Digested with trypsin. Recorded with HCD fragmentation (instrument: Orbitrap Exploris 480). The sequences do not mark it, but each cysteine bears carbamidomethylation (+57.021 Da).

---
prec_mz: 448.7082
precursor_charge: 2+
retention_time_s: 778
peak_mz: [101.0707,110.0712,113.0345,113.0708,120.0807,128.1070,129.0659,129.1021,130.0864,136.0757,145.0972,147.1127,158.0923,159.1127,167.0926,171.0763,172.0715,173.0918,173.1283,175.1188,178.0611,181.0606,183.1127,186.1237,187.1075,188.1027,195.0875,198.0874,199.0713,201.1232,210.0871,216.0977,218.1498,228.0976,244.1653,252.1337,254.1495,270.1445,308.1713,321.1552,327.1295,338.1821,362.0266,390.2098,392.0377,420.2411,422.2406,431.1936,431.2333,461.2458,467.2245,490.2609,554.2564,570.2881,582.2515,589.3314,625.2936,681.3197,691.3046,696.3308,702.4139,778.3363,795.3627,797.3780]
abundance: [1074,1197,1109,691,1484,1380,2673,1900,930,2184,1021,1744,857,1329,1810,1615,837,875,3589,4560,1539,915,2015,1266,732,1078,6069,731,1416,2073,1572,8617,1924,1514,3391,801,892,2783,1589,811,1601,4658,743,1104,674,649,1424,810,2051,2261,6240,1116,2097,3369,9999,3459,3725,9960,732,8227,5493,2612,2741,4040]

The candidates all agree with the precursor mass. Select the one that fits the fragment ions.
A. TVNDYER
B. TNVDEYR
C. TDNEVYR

B, i.e. TNVDEYR. Matching b and y ions: 5 for A, 7 for B and 3 for C.

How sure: 99%
Annotation:
- y(1), 175.1188
- y(2), 338.1821
- y(3), 467.2245
- y(4), 582.2515
- y(5), 681.3197
- y(6), 795.3627
- b(2), 216.0977
- y(1)-NH3, 158.0923
- y(2)-NH3, 321.1552
- y(6)-NH3, 778.3363
- b(2)-H2O, 198.0874
- b(2)-NH3, 199.0713
- a(2), 188.1027
- Imm-Y, 136.0757